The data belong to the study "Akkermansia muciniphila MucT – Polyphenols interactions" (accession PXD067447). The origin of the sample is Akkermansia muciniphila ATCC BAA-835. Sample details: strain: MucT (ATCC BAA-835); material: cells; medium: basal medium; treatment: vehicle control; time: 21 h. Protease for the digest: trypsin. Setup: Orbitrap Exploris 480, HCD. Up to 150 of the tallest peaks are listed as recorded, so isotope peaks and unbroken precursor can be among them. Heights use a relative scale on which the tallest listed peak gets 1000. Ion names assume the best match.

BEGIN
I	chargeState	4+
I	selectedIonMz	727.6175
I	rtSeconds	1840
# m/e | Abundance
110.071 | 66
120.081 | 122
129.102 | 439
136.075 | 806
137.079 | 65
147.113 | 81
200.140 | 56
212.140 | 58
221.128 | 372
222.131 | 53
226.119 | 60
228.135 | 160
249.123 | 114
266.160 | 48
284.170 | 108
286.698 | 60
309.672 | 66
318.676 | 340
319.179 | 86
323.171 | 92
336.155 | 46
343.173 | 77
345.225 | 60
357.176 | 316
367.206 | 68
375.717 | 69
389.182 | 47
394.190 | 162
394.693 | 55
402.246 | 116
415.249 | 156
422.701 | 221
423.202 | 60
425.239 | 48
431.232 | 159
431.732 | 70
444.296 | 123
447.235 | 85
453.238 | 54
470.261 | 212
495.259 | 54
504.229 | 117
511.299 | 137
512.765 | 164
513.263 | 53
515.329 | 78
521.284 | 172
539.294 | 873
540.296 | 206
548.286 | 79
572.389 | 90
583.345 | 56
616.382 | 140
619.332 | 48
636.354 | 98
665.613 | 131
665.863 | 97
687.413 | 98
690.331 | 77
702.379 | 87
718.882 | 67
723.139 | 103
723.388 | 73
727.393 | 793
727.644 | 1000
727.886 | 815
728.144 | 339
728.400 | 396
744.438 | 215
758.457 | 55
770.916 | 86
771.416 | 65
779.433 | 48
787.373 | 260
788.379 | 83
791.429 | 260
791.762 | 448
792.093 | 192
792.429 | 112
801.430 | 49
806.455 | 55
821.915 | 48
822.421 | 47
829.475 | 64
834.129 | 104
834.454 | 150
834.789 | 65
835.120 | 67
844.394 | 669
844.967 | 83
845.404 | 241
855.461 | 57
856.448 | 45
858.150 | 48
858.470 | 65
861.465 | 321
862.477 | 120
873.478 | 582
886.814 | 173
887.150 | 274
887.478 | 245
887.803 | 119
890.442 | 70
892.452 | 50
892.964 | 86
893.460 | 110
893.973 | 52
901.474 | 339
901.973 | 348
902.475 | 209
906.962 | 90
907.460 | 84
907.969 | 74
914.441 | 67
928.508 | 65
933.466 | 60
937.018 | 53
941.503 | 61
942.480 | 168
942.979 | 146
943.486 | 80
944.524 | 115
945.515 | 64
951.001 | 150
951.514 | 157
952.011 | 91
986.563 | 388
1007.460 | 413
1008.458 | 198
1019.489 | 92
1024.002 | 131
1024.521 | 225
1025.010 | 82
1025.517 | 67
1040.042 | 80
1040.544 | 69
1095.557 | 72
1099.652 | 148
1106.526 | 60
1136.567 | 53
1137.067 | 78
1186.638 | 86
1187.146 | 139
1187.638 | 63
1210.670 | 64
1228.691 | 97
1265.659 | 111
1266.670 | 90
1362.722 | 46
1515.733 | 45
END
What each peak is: y1 +K (147.113), y2 +H (284.170), y3 +Y (447.235), y6 +PNE (787.373), y6++ (394.190), y7 +G (844.394), y7++ (422.701), y8 +Y (1007.460), y8++ (504.229), y9 +V (1106.526), y15++ (906.962), y16++ +A (942.480), y17++ +Y (1024.002), y19++ +PQ (1136.567), b3 +EGR (343.173), b5 +PV (539.294), b6++ +P (318.676), b7++ +P (367.206), b8 +Q (861.465), b8++ (431.232), b9 +Y (1024.521), b9++ (512.765), b10 +A (1095.557), b10++ (548.286), b12 +GL (1265.659), b14++ +KF (770.916), b16++ +FN (901.474), b17++ +V (951.001), y1-H2O (129.102), y2-H2O (266.160), y16-H2O++ (933.466), b5-H2O (521.284), b6-H2O++ (309.672), b16-NH3++ (892.964), a5 (511.299), int(PQ) (226.119), int(PPQ) (323.171), int(PQY) (389.182), immonium H (110.071), immonium F (120.081), immonium Y (136.075), immonium Y 13C (137.079), b6++ 13C (319.179), y6++ 13C (394.693), y7++ 13C (423.202), b8++ 13C (431.732), b9++ 13C (513.263), b5 13C (540.296), b14++ 13C (771.416), y6 13C (788.379), y7 13C (845.404), b16-NH3++ 13C (893.460), b16++ 13C (901.973), b16++ 13C2 (902.475), y15++ 13C (907.460), y15++ 13C2 (907.969), y16++ 13C (942.979), y16++ 13C2 (943.486), y8 13C (1008.458), b9 13C (1025.517), y19++ 13C (1137.067), b12 13C (1266.670)
Plausible peptides:
* EGRPVPPQYAGLKFFNVYGPNEYHK [confident]
Modified residues: none; Precursor mass error: -3.3 ppm; Explained intensity: 45%; Backbone bonds with an ion: 16 of 24; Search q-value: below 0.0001; Precursor neutral mass: 2906.441 Da
Probably co-isolated: LNELIEQTIRVQ, charge 2, m/z 728.41; its peaks: b2 (228.135), b3 (357.176), y3 (402.246), b4 (470.261), y4 (515.329), b5 (583.345), y5 (616.382), y6 (744.438), y7 (873.478), y8 (986.563), y9 (1099.652), y10 (1228.691)